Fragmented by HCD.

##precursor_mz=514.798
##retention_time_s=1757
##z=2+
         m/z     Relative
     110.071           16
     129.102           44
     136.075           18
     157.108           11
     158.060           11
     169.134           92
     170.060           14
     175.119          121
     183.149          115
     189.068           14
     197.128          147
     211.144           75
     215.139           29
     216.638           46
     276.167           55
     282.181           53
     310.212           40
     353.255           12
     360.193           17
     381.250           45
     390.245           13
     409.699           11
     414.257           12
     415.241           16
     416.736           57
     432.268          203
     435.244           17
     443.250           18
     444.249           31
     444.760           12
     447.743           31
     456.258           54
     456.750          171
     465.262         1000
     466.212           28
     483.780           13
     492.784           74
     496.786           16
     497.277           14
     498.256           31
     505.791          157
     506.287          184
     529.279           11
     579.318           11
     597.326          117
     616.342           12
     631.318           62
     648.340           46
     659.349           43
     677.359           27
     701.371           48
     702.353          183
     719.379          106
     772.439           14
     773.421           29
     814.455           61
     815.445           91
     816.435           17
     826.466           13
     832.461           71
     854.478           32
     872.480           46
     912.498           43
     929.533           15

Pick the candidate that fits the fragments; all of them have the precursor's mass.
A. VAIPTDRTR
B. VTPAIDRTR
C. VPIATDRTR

Candidate C. Counting the matched b and y ions gives 9 for A, 7 for B and 14 for C.

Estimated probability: 0.99
Fragment assignments: 175.119 -> y1; 276.167 -> y2; 432.268 -> y3; 648.340 -> y5; 719.379 -> y6; 360.193 -> y6^2; 832.461 -> y7; 416.736 -> y7^2; 465.262 -> y8^2; 197.128 -> b2; 310.212 -> b3; 381.250 -> b4; 597.326 -> b6; 854.478 -> b8; 157.108 -> y1-H2O; 414.257 -> y3-H2O; 415.241 -> y3-NH3; 529.279 -> y4-H2O; 631.318 -> y5-NH3; 701.371 -> y6-H2O; 702.353 -> y6-NH3; 814.455 -> y7-H2O; 815.445 -> y7-NH3; 912.498 -> y8-NH3; 456.258 -> y8-H2O^2; 456.750 -> y8-NH3^2; 579.318 -> b6-H2O; 169.134 -> a2; 353.255 -> a4; 505.791 -> parent-H2O^2; 506.287 -> parent-NH3^2; 183.149 -> int PI-CO; 211.144 -> int PI; 282.181 -> int PIA; 498.256 -> int PIATD